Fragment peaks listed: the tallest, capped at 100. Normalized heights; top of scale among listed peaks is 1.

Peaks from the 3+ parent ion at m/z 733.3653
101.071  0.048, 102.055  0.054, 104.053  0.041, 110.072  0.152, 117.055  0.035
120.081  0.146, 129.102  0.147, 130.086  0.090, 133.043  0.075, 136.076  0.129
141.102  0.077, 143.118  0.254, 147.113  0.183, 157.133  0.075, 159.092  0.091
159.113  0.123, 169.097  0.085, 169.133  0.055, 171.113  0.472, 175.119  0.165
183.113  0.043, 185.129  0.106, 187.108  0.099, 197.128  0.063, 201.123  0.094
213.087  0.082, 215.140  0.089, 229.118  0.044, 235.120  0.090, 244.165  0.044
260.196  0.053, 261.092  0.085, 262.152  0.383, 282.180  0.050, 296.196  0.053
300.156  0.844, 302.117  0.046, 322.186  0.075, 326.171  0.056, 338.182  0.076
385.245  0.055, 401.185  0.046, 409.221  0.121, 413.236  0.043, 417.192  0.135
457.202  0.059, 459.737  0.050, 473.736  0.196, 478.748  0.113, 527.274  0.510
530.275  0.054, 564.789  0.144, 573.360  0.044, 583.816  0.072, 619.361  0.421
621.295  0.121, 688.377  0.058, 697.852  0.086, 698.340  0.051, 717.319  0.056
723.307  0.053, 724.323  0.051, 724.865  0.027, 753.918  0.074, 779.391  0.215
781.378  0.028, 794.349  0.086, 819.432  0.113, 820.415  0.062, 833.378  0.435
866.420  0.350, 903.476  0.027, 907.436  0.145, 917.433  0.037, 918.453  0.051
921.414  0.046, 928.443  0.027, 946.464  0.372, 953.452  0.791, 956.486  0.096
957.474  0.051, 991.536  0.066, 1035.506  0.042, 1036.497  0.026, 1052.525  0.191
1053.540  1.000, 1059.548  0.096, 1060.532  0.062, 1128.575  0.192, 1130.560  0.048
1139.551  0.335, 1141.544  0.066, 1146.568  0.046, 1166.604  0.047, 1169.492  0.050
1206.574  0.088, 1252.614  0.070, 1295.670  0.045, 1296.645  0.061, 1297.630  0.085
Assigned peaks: 175.119 -> y1 +R; 338.182 -> y2 +Y; 619.361 -> y5 +PAL; 779.391 -> y6 +C[+57.0215]; 866.420 -> y7 +S; 953.452 -> y8 +S; 1052.525 -> y9 +V; 1139.551 -> y10 +S; 185.129 -> b2 +AL; 322.186 -> b3 +H; 409.221 -> b4 +S; 621.295 -> b6 +PD; 833.378 -> b8 +PD; 417.192 -> b8++; 946.464 -> b9 +I; 473.736 -> b9++; 1059.548 -> b10 +L; 530.275 -> b10++; 1146.568 -> b11 +S; 1035.506 -> y9-NH3; 928.443 -> b9-H2O; 1128.575 -> b11-H2O; 564.789 -> b11-H2O++; 781.378 -> b15-H2O++; 157.133 -> a2; 282.180 -> internal PAL; 326.171 -> internal PDI; 110.072 -> imm(H); 133.043 -> imm(C(cam)); 136.076 -> imm(Y)
Sequence: ALHSPDPDILSVSSC[+57.0215]PALYR (very high, 99%)
Elemental formula: C96H152N26O31S
Monoisotopic mass: 2197.0838 Da
Precursor mass error: -4.4 ppm
Matched intensity: 40%
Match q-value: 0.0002
From protein: Stromal interaction molecule 2 (STIM2, A0A8V0YEH4)
Order not shown by the fragments: A1-L2, P5-D6, P7-D8, P16-L18

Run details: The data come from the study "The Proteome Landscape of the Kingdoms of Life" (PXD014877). Sample conditions: organism: Gallus gallus; fraction: high-pH fraction 7. Proteolysis was carried out with trypsin. Which instrument and fragmentation? Q Exactive and HCD.